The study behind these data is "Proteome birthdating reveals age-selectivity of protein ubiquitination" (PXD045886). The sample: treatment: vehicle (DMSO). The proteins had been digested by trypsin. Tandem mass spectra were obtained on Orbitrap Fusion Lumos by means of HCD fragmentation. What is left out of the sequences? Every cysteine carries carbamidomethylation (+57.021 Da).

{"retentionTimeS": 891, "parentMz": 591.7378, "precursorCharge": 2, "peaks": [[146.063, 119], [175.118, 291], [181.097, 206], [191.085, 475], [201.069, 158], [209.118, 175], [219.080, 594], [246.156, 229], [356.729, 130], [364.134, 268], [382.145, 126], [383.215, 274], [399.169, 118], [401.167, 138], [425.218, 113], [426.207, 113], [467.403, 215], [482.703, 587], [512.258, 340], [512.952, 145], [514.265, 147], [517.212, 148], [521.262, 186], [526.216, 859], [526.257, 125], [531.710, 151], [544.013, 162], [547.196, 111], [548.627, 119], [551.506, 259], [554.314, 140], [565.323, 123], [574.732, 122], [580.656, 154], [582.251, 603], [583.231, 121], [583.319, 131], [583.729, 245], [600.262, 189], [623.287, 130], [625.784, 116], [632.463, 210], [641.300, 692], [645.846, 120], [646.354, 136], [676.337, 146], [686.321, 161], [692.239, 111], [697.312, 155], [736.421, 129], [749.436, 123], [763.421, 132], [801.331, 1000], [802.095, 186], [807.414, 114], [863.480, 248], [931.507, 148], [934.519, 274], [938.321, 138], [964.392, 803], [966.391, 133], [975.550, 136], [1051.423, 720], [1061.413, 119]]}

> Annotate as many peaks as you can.
175.118: y1
246.156: y2
383.215: y3
512.258: y4
641.300: y5
801.331: y6
401.167: y6++
964.392: y7
482.703: y7++
1051.423: y8
526.216: y8++
219.080: b2
382.145: b3
623.287: y5-H2O
517.212: y8-H2O++
201.069: b2-H2O
364.134: b3-H2O
191.085: a2

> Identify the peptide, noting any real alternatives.
MSYCEEHAR [99%]